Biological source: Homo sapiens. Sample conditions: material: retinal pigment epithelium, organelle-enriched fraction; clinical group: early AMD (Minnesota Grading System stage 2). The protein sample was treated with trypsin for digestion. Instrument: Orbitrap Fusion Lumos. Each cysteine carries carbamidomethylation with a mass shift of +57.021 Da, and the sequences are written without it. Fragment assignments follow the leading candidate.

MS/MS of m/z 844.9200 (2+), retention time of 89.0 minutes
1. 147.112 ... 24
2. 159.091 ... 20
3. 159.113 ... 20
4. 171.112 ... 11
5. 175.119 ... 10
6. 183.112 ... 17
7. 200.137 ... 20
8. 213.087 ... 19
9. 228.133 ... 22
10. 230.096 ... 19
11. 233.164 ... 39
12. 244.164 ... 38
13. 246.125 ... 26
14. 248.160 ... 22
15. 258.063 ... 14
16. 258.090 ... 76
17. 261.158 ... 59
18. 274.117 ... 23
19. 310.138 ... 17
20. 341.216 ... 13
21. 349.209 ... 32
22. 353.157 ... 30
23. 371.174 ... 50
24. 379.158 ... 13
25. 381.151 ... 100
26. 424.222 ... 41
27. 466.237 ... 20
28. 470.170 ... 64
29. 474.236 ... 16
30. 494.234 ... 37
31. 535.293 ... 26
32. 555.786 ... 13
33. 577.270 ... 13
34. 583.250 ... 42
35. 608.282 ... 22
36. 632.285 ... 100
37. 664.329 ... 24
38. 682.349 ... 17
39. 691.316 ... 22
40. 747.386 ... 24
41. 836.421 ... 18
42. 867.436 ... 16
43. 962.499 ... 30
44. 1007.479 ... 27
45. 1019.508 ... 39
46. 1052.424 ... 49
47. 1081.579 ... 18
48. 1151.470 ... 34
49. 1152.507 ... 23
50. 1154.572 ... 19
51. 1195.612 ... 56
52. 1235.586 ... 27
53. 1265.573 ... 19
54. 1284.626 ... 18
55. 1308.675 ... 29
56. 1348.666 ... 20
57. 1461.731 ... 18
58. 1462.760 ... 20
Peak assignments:
mz,ion
147.112,y1
248.160,y2
349.209,y3
535.293,y4
682.349,y5
867.436,y7
1081.579,y9
1195.612,y10
1308.675,y11
381.151,b3
494.234,b4
608.282,b5
1007.479,b9
1154.572,b10
962.499,y8-H2O
691.316,b6-H2O
353.157,a3
466.237,a4
836.421,precursor-NH3++
159.091,W immonium
Call: S[+27.9949]QHINTLGQFWTTK
Est. probability: 0.50
Also possible: [+27.9949]-SQHINTLGQFWTTK (confidence 0.40)
The site of the modification is ambiguous.
Protein match: Short-chain dehydrogenase/reductase 3 (DHRS3, O75911)